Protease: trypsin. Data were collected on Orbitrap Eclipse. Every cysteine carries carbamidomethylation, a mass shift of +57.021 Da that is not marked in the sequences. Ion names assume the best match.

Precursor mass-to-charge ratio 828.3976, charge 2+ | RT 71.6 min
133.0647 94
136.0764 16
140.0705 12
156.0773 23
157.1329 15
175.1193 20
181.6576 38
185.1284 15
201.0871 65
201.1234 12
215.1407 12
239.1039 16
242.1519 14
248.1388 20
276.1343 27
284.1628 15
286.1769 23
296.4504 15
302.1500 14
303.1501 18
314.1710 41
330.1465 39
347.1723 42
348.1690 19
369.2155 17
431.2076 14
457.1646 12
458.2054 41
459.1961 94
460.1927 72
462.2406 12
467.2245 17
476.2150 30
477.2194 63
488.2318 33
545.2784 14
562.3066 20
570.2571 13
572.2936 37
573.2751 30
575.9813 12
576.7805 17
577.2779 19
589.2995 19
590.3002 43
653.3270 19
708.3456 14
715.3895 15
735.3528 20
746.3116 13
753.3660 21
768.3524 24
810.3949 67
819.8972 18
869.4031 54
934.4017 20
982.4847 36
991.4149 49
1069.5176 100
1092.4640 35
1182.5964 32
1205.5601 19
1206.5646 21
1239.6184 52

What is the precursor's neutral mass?
1654.781 Da, calculated as (m/z − 1.00728) × 2.

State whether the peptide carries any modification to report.
No.

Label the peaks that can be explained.
y9	1069.5176
y7	869.4031
y11	1239.6184
y8	982.4847
y10	1182.5964
y6	768.3524
y1	175.1193
y5	653.3270
y3	467.2245
Y immonium	136.0764
b6-NH3	570.2571
b5-NH3	457.1646

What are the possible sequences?
SNSQGLSLTDSVYER, confident, 99%

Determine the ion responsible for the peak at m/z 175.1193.
m/z: 175.1193 | Ion: y1 | Description: the last residue (R), charge 1+